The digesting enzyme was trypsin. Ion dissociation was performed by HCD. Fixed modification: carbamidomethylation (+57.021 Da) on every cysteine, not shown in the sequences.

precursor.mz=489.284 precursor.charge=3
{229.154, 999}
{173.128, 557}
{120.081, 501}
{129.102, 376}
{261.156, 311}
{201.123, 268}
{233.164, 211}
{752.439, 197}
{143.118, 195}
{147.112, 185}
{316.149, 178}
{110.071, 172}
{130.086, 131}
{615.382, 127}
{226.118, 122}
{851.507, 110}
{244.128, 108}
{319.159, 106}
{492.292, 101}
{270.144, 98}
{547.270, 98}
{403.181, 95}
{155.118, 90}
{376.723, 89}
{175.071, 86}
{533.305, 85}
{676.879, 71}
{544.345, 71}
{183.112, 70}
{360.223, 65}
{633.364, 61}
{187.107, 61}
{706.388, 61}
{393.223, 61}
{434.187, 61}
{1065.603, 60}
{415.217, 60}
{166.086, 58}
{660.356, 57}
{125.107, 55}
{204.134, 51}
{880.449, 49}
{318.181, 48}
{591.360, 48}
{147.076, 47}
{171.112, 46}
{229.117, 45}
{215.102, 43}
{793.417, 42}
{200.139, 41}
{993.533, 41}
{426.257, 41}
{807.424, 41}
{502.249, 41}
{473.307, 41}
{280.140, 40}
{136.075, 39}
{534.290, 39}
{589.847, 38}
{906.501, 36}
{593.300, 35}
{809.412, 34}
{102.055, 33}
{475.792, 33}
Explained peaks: 147.112 y1 +K | 261.156 y2 +N | 360.223 y3 +V | 473.307 y4 +L | 544.345 y5 +A | 615.382 y6 +A | 752.439 y7 +H | 376.723 y7^2+ | 851.507 y8 +V | 426.257 y8^2+ | 475.792 y9^2+ +V | 1065.603 y10 +D | 533.305 y10^2+ | 589.847 y11^2+ +L | 633.364 y12^2+ +S | 676.879 y13^2+ +S | 201.123 b2 +LS | 993.533 b10 | 129.102 y1-H2O | 130.086 y1-NH3 | 244.128 y2-NH3 | 183.112 b2-H2O | 270.144 b3-H2O | 173.128 a2 | 147.076 internal SS-CO | 175.071 internal SS | 187.107 internal DV-CO | 215.102 internal DV | 229.117 internal LD | 280.140 internal HAA | 316.149 internal SLD | 393.223 internal HAAL | 403.181 internal SSLD | 415.217 internal SLDV | 110.071 imm(H)
Top hit: LSSLDVVHAALVNK, 0.99
Calculated mass: 1464.8300 Da | Cleavages seen: 13 of 13 | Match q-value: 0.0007 | Residues whose order the peaks leave open: none